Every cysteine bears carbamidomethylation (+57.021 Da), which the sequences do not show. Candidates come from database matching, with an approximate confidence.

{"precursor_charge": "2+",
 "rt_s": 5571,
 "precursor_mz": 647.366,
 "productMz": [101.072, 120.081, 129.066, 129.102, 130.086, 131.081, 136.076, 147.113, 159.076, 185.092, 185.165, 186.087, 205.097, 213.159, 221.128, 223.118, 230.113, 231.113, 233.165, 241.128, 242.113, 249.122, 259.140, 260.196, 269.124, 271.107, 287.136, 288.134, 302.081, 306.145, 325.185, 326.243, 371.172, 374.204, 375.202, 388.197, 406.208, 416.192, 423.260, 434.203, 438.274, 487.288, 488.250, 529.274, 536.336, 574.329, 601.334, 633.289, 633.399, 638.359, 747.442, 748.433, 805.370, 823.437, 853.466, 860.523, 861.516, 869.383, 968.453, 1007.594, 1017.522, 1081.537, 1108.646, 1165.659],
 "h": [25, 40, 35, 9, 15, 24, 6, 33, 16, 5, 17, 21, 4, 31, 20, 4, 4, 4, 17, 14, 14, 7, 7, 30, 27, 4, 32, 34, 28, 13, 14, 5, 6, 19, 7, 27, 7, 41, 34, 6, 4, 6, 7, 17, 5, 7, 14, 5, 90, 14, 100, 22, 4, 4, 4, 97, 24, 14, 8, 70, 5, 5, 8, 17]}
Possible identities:
1) GAGTFINPLYLK [near certain]
Modified residues: none; Theoretical neutral mass: 1292.7129 Da; Explained intensity: 77%; Backbone bonds with an ion: 9 of 11; Protein match: GntR family transcriptional regulator (BSQ49_09975, A0A3Q8CY22); Residues the ladder does not order: G1-A2, P8-L9
Annotated peaks: 747.442 is y(6), 860.523 is y(7), 633.399 is y(5), 1007.594 is y(8), 416.192 is b(5)-18, 120.081 is F immonium, 129.066 is b(2), 423.260 is y(3), 288.134 is int GTF-18, 147.113 is y(1), 287.136 is b(4), 260.196 is y(2), 269.124 is b(4)-18, 101.072 is a(2), 131.081 is int GT-28, 186.087 is b(3), 221.128 is int TF-28, 374.204 is int PLY, 529.274 is b(6)-18, 1165.659 is y(10), 159.076 is int GT, 130.086 is y(1)-17, 325.185 is int INP, 638.359 is p-18^2+, 306.145 is int GTF, 129.102 is y(1)-18, 1108.646 is y(9), 249.122 is int TF, 406.208 is a(5), 574.329 is y(10)-18^2+, 259.140 is a(4), 488.250 is int NPLY, 375.202 is int FIN, 136.076 is Y immonium, 487.288 is int PLYL, 434.203 is b(5), 230.113 is int AGT, 438.274 is int INPL, 853.466 is b(9)-18, 231.113 is int TF-18

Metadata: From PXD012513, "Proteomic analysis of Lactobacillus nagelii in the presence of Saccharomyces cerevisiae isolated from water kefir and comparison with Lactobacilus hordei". Experimental condition: organism: Liquorilactobacillus hordei; strain: TMW 1.1822; material: whole culture cells; treatment: none (single culture); time: 10 hour; medium: water kefir medium. Protease: trypsin. Mass spectrometer: Q Exactive HF. Fragmentation method: HCD.